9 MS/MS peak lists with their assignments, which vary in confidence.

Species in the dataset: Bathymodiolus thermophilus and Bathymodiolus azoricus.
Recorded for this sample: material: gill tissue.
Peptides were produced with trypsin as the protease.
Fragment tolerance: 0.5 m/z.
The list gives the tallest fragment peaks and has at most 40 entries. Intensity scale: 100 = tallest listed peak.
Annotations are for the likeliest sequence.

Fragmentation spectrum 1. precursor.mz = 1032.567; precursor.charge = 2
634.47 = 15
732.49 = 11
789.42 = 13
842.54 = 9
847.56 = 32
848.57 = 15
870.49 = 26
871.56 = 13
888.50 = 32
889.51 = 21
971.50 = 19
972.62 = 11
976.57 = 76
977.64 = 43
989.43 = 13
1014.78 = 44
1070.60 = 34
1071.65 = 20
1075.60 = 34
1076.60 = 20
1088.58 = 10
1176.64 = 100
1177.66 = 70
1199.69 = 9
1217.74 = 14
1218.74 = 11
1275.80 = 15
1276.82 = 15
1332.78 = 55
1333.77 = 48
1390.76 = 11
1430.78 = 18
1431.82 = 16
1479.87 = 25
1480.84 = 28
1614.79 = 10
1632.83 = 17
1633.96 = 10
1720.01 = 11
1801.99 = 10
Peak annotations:
634.47 → y6
847.56 → y8 +NV
976.57 → y9 +E
1075.60 → y10 +V
1176.64 → y11 +T
1275.80 → y12 +V
1332.78 → y13 +G
1479.87 → y14 +F
732.49 → b7
789.42 → b8 +G
888.50 → b9 +V
989.43 → b10 +T
1088.58 → b11 +V
1217.74 → b12 +E
1430.78 → b14 +NV
1632.83 → b16 +TT
1720.01 → b17 +S
870.49 → b9-H2O
971.50 → b10-H2O
1070.60 → b11-H2O
1199.69 → b12-H2O
1614.79 → b16-H2O
1801.99 → b18-NH3
848.57 → y8 isotope
871.56 → b9-H2O isotope
889.51 → b9 isotope
972.62 → b10-H2O isotope
977.64 → y9 isotope
1071.65 → b11-H2O isotope
1076.60 → y10 isotope
1177.66 → y11 isotope
1218.74 → b12 isotope
1276.82 → y12 isotope
1333.77 → y13 isotope
1431.82 → b14 isotope
1480.84 → y14 isotope
1633.96 → b16 isotope
Assignment: AAIESLFGVTVENVTTSVVK, 0.85
Modifications: none; Chemical formula: C92H154N22O31; Theoretical neutral mass: 2063.1150 Da

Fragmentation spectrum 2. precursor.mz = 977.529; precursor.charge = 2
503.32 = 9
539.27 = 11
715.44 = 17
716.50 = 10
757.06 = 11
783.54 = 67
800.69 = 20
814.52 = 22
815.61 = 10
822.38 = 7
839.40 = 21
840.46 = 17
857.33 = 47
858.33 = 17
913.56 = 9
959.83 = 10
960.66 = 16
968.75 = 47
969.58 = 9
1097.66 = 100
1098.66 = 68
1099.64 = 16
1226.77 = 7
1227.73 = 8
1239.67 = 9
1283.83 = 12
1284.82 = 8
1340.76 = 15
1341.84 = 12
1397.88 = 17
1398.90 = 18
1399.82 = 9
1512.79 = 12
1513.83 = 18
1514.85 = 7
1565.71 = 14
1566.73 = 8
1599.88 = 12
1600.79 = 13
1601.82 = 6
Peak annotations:
715.44 → y6
814.52 → y7 +V
913.56 → y8 +V
1097.66 → y10 +PS
1226.77 → y11 +E
1283.83 → y12 +G
1340.76 → y13 +G
1397.88 → y14 +G
1512.79 → y15 +N(+0.98)
757.06 → y15²⁺
1599.88 → y16 +S
800.69 → y16²⁺
857.33 → b9
1239.67 → b13
539.27 → b5-H2O
839.40 → b9-H2O
968.75 → p-H2O²⁺
716.50 → y6 isotope
815.61 → y7 isotope
858.33 → b9 isotope
1098.66 → y10 isotope
1284.82 → y12 isotope
1341.84 → y13 isotope
1398.90 → y14 isotope
1600.79 → y16 isotope
Assignment: QIISN(+0.98)GGGEPSVVLNEVIK, 0.90
Modifications: deamidation on N5; Chemical formula: C85H144N22O30; Theoretical neutral mass: 1953.0419 Da

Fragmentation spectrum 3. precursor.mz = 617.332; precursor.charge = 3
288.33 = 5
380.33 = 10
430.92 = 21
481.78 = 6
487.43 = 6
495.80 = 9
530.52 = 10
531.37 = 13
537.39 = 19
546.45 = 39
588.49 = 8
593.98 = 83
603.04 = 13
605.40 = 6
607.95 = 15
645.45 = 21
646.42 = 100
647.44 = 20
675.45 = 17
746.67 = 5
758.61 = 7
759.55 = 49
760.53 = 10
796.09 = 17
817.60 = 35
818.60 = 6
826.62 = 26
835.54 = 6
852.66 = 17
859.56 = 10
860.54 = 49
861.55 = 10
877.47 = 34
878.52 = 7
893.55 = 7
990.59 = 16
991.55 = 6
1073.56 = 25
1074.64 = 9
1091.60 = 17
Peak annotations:
531.37 → y5
646.42 → y6 +D
759.55 → y7 +I
380.33 → y7²⁺
860.54 → y8 +T
430.92 → y8²⁺
588.49 → y11²⁺ +SDI
826.62 → y15²⁺
675.45 → b6
877.47 → b8 +SD
990.59 → b9 +I
495.80 → b9²⁺
1091.60 → b10 +T
546.45 → b10²⁺
603.04 → b11²⁺ +I
746.67 → b14²⁺ +DN(+0.98)G
796.09 → b15²⁺ +V
852.66 → b16²⁺ +I
817.60 → y15-H2O²⁺
1073.56 → b10-H2O
537.39 → b10-H2O²⁺
593.98 → b11-H2O²⁺
760.53 → y7 isotope
861.55 → y8 isotope
878.52 → b8 isotope
991.55 → b9 isotope
1074.64 → b10-H2O isotope
Assignment: VVDFTLSDITIDN(+0.98)GVIK, 0.85
Modifications: deamidation on N13; Chemical formula: C83H136N18O29; Theoretical neutral mass: 1848.9721 Da

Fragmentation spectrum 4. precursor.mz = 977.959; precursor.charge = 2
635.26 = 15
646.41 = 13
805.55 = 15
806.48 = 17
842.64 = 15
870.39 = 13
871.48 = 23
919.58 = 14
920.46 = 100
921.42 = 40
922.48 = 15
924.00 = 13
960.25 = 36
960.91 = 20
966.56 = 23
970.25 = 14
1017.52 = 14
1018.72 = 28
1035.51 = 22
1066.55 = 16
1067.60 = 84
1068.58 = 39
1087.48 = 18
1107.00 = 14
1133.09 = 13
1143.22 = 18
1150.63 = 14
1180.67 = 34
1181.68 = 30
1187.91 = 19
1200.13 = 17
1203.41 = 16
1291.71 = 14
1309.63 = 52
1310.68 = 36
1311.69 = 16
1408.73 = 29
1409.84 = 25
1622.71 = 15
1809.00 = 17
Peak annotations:
805.55 → y8
920.46 → y9 +N(+0.98)
1067.60 → y10 +F
1180.67 → y11 +L
1309.63 → y12 +E
1408.73 → y13 +V
842.64 → y16²⁺ +GSM
646.41 → b7
1035.51 → b10 +ELF
1150.63 → b11 +N(+0.98)
1622.71 → b16
1291.71 → y12-H2O
870.39 → b9-H2O
1017.52 → b10-H2O
921.42 → y9 isotope
1068.58 → y10 isotope
1181.68 → y11 isotope
1310.68 → y12 isotope
1409.84 → y13 isotope
Assignment: AEAGSMVELFN(+0.98)GNTSLGEK, 0.90
Modifications: deamidation on N11; Chemical formula: C82H131N21O32S; Theoretical neutral mass: 1953.8990 Da

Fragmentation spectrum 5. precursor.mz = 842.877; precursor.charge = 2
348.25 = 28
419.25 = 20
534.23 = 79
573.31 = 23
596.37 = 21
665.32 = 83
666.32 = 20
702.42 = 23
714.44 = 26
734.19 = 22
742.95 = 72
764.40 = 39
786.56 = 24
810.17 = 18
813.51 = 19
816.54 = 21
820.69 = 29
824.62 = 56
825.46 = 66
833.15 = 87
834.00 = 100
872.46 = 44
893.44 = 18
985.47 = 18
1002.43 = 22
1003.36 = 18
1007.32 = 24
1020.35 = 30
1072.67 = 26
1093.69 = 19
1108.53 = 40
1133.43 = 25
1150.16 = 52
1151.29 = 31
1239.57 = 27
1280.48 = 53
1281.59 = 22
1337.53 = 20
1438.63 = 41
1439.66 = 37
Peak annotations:
348.25 → y3 +SNK
419.25 → y4 +A
534.23 → y5 +N(+0.98)
665.32 → y6 +M
764.40 → y7 +V
893.44 → y8 +E
1007.32 → y9 +N
1108.53 → y10 +T
1280.48 → y12 +GD
714.44 → y13²⁺ +F
742.95 → y14²⁺ +G
786.56 → y15²⁺ +S
1020.35 → b10
1337.53 → b13 +MN(+0.98)A
1002.43 → b10-H2O
1133.43 → b11-H2O
834.00 → p-H2O²⁺
666.32 → y6 isotope
1281.59 → y12 isotope
Assignment: LSGFGDTNEVMN(+0.98)ASNK, 0.95
Modifications: deamidation on N12; Chemical formula: C69H109N19O28S; Theoretical neutral mass: 1683.7410 Da

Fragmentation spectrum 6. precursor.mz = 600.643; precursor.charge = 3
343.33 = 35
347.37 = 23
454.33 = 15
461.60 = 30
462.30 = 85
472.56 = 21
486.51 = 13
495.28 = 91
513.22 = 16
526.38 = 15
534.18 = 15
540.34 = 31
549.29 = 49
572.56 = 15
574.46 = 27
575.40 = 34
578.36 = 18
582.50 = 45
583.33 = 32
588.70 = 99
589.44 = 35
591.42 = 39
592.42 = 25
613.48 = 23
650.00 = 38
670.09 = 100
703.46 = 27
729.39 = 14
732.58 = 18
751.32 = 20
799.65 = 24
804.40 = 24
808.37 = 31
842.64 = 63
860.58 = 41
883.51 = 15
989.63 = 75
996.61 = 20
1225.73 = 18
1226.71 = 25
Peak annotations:
347.37 → y3 +N(+0.98)GR
462.30 → y4 +D
575.40 → y5 +I
703.46 → y6 +Q
804.40 → y7 +T
808.37 → y15²⁺
883.51 → b9
996.61 → b10 +L
549.29 → b11²⁺ +T
1225.73 → b12 +Q
613.48 → b12²⁺
670.09 → b13²⁺ +I
799.65 → y15-H2O²⁺
540.34 → b11-H2O²⁺
Assignment: LAGADLNLDLTQIDN(+0.98)GR, 0.85
Modifications: deamidation on N15; Chemical formula: C75H126N22O29; Theoretical neutral mass: 1798.9061 Da

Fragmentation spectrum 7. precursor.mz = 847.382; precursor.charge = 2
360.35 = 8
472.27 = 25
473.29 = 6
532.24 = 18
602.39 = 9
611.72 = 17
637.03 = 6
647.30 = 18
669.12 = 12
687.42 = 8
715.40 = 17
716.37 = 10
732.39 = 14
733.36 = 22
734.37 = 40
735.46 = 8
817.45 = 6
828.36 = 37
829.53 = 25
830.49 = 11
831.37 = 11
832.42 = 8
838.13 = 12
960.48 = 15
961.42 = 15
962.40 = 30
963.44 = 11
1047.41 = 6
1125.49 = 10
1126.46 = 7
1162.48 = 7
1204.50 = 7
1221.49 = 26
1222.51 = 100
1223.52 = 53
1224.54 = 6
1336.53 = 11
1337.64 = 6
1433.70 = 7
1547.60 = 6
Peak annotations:
360.35 → y3 +VNK
532.24 → y5 +GD
647.30 → y6 +N(+0.98)
734.37 → y7 +S
962.40 → y9 +ID
1125.49 → y10 +Y
1222.51 → y11 +P
611.72 → y11²⁺
1336.53 → y12 +N
669.12 → y12²⁺
733.36 → y13²⁺ +E
472.27 → b4
732.39 → b6 +PY
960.48 → b8 +ID
1047.41 → b9 +S
1162.48 → b10 +N(+0.98)
1433.70 → b13 +GDV
1547.60 → b14 +N
1204.50 → y11-H2O
715.40 → b6-NH3
828.36 → b7-NH3
817.45 → a7
838.13 → p-H2O²⁺
473.29 → b4 isotope
735.46 → y7 isotope
829.53 → b7-NH3 isotope
963.44 → y9 isotope
1126.46 → y10 isotope
1223.52 → y11 isotope
1337.64 → y12 isotope
Assignment: LDENPYIDSN(+0.98)GDVNK, 0.99
Modifications: deamidation on N10; Chemical formula: C71H108N18O30; Theoretical neutral mass: 1692.7479 Da

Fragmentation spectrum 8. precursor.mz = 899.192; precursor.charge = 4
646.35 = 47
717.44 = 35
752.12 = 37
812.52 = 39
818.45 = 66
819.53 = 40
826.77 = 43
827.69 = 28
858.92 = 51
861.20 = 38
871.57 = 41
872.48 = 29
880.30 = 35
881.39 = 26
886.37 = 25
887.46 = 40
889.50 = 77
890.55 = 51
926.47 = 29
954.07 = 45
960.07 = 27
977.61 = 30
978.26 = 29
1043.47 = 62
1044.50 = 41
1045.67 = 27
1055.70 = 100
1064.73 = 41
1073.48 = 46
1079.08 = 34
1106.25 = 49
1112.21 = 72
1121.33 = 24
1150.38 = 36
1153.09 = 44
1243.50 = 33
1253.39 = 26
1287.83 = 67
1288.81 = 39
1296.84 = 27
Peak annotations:
646.35 → y6
717.44 → y7 +A
818.45 → y8 +T
889.50 → y9 +A
1153.09 → b22²⁺
1253.39 → b24²⁺ +EA
1296.84 → b25²⁺ +S
960.07 → b28³⁺ +LAT
890.55 → y9 isotope
Assignment: KIFSEVDGASN(+0.98)GQGELKDVDDVEASLATANTAVNK, 0.65; alternatively KIFSEVDGASNGQ(+0.98)GELKDVDDVEASLATANTAVNK, 0.05
Same sequence; the site is what is uncertain.

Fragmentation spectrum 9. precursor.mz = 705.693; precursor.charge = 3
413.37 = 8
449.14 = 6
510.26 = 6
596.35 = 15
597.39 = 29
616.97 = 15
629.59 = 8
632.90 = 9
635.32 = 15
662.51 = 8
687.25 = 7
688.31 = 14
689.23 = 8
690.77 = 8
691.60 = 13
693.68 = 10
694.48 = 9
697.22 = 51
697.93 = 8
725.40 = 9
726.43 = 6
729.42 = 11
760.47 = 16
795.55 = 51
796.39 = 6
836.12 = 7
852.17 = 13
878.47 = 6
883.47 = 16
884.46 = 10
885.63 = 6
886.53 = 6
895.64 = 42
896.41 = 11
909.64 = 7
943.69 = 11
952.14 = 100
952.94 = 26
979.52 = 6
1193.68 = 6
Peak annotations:
449.14 → y5
596.35 → y6 +F
725.40 → y7 +E
883.47 → y9 +SA
795.55 → y15²⁺
852.17 → y16²⁺ +L
895.64 → y17²⁺ +S
597.39 → y17³⁺
952.14 → y18²⁺ +I
635.32 → y18³⁺
413.37 → b4
616.97 → b11²⁺
760.47 → b14²⁺ +SAE
Assignment: VIISLN(+0.98)GKNYESAEFTSGGK, 0.75; alternatively VIISLNGKN(+0.98)YESAEFTSGGK, 0.20
Same sequence; the site is what is uncertain.